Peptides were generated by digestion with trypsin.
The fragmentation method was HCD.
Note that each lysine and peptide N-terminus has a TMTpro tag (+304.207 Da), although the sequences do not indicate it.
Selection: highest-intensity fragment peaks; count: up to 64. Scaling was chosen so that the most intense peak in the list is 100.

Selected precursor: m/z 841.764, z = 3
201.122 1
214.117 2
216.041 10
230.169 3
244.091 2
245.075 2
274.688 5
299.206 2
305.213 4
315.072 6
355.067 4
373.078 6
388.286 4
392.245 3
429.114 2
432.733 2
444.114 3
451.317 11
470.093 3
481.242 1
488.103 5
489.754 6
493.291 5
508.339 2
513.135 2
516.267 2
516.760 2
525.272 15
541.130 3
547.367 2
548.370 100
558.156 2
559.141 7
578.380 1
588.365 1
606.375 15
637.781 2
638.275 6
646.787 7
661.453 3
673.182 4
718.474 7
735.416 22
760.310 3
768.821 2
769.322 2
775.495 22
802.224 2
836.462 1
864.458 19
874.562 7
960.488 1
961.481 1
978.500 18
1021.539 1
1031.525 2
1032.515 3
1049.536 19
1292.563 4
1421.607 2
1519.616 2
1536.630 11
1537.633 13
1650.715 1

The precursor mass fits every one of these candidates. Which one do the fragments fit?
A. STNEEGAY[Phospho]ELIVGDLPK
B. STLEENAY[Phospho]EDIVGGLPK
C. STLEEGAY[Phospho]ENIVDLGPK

B: STLEENAY[Phospho]EDIVGGLPK.

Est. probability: 99%
Explained peaks: y1 (451.317), y2 (548.370), y2²⁺ (274.688), y3 (661.453), y4 (718.474), y5 (775.495), y6 (874.562), b1 (392.245), b2 (493.291), b3 (606.375), b4 (735.416), b5 (864.458), b6 (978.500), b7 (1049.536), b8 (1292.563), b9 (1421.607), b10 (1536.630), b3-H2O (588.365), b6-H2O (960.488), b6-NH3 (961.481), b7-H2O (1031.525), b7-NH3 (1032.515), b10-NH3 (1519.616), a3 (578.380), a5 (836.462), a7 (1021.539), internal-VGG (214.117), internal-EN (244.091), internal-ED (245.075), internal-AY[Phospho] (315.072), internal-Y[Phospho]E-H2O (355.067), internal-Y[Phospho]E (373.078), internal-NAY[Phospho] (429.114), internal-AY[Phospho]E (444.114), internal-Y[Phospho]ED-H2O (470.093), internal-Y[Phospho]ED (488.103), internal-ENAY[Phospho] (558.156), internal-AY[Phospho]ED (559.141), imm. Y(ph) (216.041), intact tag (305.213), b10+i (1537.633)